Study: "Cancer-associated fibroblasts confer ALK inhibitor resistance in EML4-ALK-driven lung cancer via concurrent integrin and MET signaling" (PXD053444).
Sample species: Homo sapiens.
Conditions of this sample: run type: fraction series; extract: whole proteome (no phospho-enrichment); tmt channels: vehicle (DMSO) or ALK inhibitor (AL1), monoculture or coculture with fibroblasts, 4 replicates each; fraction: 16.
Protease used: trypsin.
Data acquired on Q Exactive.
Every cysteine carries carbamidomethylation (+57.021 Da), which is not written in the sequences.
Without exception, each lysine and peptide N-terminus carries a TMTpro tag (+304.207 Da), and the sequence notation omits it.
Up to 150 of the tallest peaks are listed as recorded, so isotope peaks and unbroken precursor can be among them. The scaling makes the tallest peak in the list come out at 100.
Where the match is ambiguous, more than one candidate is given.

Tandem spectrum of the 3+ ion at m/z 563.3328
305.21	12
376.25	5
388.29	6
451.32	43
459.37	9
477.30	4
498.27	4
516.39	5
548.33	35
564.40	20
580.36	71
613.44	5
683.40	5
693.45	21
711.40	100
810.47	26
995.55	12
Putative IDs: {"TAAYVNAIEK": "99%"}
PTMs: only the fixed ones | Formula: C64[13C]14H128N14[15N]4O22 | Precursor error: -2.1 ppm | Share of listed intensity explained: 77% | Bond coverage: 6 of 9 | Measured neutral mass: 1686.977 Da | Residues the ladder does not order: T1-A2, A3-Y4, N6-A7
Ion assignments:
* 451.32 = y1 +K
* 580.36 = y2 +E
* 693.45 = y3 +I
* 477.30 = b2 +TA
* 711.40 = b4 +AY
* 810.47 = b5 +V
* 995.55 = b7 +NA
* 683.40 = a4
* 305.21 = intact tag